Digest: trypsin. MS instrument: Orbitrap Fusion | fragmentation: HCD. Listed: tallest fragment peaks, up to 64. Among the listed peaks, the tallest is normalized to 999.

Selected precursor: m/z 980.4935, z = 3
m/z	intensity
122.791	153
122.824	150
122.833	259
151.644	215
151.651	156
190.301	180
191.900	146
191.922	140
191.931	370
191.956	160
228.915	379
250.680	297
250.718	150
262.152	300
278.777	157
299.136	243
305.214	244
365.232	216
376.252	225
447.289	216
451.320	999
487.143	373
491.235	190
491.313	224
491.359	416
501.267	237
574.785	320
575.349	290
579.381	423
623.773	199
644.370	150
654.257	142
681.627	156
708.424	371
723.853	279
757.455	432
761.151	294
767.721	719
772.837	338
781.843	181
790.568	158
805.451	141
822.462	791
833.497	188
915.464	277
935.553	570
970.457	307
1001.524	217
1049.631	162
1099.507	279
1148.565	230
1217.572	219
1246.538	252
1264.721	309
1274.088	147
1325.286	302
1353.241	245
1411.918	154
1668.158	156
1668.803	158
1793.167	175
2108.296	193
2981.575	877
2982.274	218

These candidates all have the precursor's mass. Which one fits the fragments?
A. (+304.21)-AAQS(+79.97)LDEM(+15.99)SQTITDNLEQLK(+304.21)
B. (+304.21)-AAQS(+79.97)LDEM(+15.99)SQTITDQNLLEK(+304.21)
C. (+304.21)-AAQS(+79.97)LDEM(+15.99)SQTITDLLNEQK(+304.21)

Pick C, (+304.21)-AAQS(+79.97)LDEM(+15.99)SQTITDLLNEQK(+304.21).

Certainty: 99%
Labelled peaks:
305.214: whole tag
376.252: b1
447.289: b2
451.320: y1
575.349: b3
579.381: y2
644.370: b4-H3PO4
708.424: y3
757.455: b5-H3PO4
805.451: y4-NH3
822.462: y4
935.553: y5
970.457: b6
1001.524: b7-H3PO4
1099.507: b7
1148.565: b8-H3PO4
1246.538: b8
1264.721: y8
1274.088: y19-NH3^2